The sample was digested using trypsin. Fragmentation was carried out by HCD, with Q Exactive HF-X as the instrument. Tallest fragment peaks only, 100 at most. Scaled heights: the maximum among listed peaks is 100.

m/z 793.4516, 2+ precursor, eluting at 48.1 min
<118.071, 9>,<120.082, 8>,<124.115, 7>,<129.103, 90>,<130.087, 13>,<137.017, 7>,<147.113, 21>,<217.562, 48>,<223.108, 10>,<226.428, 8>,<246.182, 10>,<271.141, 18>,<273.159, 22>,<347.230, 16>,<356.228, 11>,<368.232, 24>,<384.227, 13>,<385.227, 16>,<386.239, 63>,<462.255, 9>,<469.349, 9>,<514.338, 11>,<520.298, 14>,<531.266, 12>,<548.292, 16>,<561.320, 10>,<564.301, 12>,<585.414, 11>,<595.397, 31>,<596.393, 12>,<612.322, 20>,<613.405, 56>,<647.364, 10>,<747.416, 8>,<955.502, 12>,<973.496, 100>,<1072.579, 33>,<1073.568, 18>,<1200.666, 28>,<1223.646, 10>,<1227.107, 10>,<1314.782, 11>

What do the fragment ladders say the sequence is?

The precursor at m/z 793.4516 with charge 2+ has a neutral mass of 1584.889 Da.

Start at 19.018 (water plus a proton) and follow the y series from the C-terminus:
y1 147.113: +128.095 = K
y2 246.182: +99.069 = V
y3 347.230: +101.048 = T
y4 462.255: +115.025 = D
y5 561.320: +99.065 = V
y6 747.416: +186.096 = W
y8 973.496: +226.080 = tentatively E + P, order unknown
y9 1072.579: +99.083 = V
y10 1200.666: +128.087 = K
From the final y ion to the full peptide (MH+): 385.23 = a gap (residues unknown)

b ions, from the N-terminus, starting at a proton (1.007):
b 273.159: +272.152 = a gap (residues unknown)
b 386.239: +113.080 = L/I
b 514.338: +128.099 = K
b 613.405: +99.067 = V

These singly charged ions give only part of the sequence: {272.152}LKV{226.080}WVDTVK. L is written for L/I.

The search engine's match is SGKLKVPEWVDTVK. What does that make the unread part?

- SGK: calculated 272.148, observed 272.152
- PE: calculated 226.095, observed 226.080
Peptide mass: 1584.888 Da (calculated).

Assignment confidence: very high
Explained peaks:
y1-H2O+: 129.10
y1-NH3+: 130.09
y1+: 147.11
y2+: 246.18
b3+: 273.16
y3+: 347.23
b4-H2O+: 368.23
b4+: 386.24
y4+: 462.26
internal KLKV: 469.35
b5+: 514.34
y5+: 561.32
a6+: 585.41
b6-H2O+: 595.40
b6+: 613.41
y6+: 747.42
y8-H2O+: 955.50
y8+: 973.50
y9+: 1072.58
y10+: 1200.67